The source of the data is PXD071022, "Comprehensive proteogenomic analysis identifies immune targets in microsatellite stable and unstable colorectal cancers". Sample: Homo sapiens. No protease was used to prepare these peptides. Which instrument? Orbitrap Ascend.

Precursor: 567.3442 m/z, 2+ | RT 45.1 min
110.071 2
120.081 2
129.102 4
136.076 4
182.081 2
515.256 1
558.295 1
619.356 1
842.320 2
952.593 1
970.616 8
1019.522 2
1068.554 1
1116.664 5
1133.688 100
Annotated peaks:
136.076  immonium Y
182.081  y1
952.593  b8
Possible sequences:
#1 RKIGELVRY (60%)
Precursor neutral mass: 1132.674 Da